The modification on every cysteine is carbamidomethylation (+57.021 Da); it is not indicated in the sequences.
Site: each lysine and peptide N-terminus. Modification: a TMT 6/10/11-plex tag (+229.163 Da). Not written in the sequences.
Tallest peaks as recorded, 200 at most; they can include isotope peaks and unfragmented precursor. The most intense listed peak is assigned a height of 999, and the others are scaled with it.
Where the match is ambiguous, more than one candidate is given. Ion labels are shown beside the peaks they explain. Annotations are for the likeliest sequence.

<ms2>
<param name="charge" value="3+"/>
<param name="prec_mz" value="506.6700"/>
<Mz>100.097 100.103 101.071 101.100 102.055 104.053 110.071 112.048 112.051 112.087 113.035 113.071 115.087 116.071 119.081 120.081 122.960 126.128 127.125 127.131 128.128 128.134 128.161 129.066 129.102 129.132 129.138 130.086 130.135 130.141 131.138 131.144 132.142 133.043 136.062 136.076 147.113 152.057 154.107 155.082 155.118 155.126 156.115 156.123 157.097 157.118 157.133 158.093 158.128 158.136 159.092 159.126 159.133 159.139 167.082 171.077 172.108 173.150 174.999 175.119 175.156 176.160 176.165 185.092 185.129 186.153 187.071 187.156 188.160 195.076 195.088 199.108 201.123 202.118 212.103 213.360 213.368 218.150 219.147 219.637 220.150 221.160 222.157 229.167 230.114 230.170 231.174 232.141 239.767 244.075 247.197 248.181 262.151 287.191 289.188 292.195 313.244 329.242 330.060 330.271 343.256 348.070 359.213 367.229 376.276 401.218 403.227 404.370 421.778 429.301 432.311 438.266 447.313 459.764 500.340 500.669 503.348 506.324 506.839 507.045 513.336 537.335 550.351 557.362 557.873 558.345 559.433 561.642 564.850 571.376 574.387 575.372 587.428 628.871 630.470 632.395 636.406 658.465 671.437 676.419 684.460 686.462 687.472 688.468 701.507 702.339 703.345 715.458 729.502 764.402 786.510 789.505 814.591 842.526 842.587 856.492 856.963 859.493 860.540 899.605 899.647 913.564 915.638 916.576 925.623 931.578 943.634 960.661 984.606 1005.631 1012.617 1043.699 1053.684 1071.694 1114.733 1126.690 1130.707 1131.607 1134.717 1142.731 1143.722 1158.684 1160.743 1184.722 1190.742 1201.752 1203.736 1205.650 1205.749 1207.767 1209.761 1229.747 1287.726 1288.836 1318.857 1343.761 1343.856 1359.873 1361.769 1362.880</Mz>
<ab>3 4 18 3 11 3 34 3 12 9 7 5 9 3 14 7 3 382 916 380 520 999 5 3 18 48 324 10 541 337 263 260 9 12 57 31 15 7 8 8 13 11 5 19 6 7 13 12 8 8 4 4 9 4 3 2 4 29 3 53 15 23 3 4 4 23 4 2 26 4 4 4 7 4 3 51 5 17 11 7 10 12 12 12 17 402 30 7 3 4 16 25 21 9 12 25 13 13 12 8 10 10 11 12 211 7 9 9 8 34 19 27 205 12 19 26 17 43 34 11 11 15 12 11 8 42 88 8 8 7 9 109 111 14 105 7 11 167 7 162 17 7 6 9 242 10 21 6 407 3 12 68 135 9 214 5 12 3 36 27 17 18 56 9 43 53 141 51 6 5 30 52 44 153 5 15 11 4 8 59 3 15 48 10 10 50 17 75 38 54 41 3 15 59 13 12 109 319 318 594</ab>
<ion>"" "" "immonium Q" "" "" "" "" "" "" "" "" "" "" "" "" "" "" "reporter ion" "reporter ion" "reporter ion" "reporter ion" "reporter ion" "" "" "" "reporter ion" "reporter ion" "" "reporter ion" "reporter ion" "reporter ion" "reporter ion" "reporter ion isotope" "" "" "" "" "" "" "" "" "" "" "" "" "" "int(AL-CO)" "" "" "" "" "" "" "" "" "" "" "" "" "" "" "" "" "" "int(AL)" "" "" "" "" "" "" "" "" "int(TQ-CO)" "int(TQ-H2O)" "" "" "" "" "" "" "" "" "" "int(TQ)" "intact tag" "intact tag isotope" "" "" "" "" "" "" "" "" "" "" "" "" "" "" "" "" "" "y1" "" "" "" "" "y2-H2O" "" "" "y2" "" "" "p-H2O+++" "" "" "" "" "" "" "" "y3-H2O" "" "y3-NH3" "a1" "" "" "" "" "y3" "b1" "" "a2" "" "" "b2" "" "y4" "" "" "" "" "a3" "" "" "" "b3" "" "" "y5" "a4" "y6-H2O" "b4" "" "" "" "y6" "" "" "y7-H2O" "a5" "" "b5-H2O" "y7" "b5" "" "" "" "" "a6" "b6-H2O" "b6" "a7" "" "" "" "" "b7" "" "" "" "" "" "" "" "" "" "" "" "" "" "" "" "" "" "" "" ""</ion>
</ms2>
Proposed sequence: KAALTQAK
Reliability: high
PTMs: only the fixed ones; Chemical formula: C60[13C]12H127N14[15N]3O17; Bond coverage: 7 of 7; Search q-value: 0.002; Protein: Splicing factor 45 (RBM17, Q96I25); Observed mass: 1516.988 Da

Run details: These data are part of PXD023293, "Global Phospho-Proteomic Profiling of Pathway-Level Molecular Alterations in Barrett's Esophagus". Source species: Homo sapiens. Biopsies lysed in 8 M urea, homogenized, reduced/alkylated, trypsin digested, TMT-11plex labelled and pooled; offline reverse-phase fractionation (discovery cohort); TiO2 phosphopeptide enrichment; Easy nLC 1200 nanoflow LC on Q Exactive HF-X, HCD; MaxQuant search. Recorded for this sample: material: esophageal biopsy; multiplexed: Barrett's esophagus, paired adjacent normal and non-Barrett's control biopsies. Peptides were generated by digestion with trypsin. Spectrometer: Q Exactive HF-X. These are deconvoluted peaks, so an ion of higher charge, the precursor included, can appear at its 1+ m/z.